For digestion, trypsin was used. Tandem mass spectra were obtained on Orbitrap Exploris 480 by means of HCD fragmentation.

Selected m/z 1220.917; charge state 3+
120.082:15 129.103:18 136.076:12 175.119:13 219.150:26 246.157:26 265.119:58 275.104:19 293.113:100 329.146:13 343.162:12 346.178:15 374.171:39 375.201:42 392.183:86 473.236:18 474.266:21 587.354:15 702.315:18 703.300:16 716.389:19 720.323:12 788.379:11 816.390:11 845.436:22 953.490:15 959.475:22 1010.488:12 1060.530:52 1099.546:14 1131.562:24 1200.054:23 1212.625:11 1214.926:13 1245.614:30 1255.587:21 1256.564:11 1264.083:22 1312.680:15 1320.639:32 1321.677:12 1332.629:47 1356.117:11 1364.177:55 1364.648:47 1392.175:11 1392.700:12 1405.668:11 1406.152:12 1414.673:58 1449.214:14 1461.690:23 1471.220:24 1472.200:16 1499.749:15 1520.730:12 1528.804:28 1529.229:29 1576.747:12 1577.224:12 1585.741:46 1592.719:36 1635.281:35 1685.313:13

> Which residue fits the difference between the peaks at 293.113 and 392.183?
The distance between the peaks is 99.070, which fits the residue mass of valine (V), 99.068.

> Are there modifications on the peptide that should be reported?
None to report.

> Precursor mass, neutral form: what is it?
3659.729 Da, from (m/z − 1.00728) × 3.

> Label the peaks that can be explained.
- y1, 175.119
- y2, 246.157
- y3, 375.201
- y4, 474.266
- y5, 587.354
- y6, 716.389
- y7, 845.436
- y8, 959.475
- y9, 1060.530
- y10, 1131.562
- y11, 1245.614
- y12, 1332.629
- y13, 1461.690
- y14, 1592.719
- y18++, 1010.488
- y21++, 1200.054
- y22++, 1264.083
- y23++, 1320.639
- y25++, 1414.673
- y26++, 1471.220
- y28++, 1585.741
- y29++, 1635.281
- b2, 293.113
- b3, 392.183
- b6, 720.323
- y22-NH3++, 1255.587
- y25-H2O++, 1405.668
- y25-NH3++, 1406.152
- y28-H2O++, 1576.747
- y28-NH3++, 1577.224
- b2-H2O, 275.104
- b3-H2O, 374.171
- b4-H2O, 473.236
- b6-H2O, 702.315
- b6-NH3, 703.300
- b7-NH3, 816.390
- b22-H2O++, 1256.564
- a2, 265.119
- p-H2O+++, 1214.926
- int(VND), 329.146
- int(NDL), 343.162
- imm Y, 136.076

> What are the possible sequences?
EYVVNDLTSLQSEYDKAIMESNATNEELVEAR
Estimated probability: 99%